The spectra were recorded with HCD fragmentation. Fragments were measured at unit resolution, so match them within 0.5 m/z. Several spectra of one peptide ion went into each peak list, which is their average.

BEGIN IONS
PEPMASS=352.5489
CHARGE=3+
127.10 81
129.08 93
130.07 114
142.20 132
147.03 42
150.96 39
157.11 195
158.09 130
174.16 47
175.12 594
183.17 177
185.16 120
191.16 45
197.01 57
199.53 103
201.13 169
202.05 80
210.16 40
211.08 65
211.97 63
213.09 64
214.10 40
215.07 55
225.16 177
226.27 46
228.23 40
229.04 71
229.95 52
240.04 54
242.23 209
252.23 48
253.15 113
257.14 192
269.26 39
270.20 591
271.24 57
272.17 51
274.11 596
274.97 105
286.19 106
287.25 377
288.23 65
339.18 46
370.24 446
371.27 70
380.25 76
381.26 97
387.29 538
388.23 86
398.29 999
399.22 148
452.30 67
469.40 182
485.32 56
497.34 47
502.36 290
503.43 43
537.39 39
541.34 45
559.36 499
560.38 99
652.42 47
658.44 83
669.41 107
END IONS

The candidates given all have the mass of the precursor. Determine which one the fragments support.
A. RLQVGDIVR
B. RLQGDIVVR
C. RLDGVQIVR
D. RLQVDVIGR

Answer: A (RLQVGDIVR). b and y ion matches: 11 for A, 7 for B, 7 for C and 7 for D.

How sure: high, 99%
Assignments:
175.12 → y(1)
274.11 → y(2)
387.29 → y(3)
502.36 → y(4)
559.36 → y(5)
658.44 → y(6)
270.20 → b(2)
398.29 → b(3)
497.34 → b(4)
669.41 → b(6)
157.11 → y(1)-H2O
257.14 → y(2)-NH3
541.34 → y(5)-H2O
253.15 → b(2)-NH3
380.25 → b(3)-H2O
381.26 → b(3)-NH3
537.39 → b(5)-NH3
242.23 → a(2)
370.24 → a(3)
388.23 → y(3) iso1
399.22 → b(3) iso1
503.43 → y(4) iso1
560.38 → y(5) iso1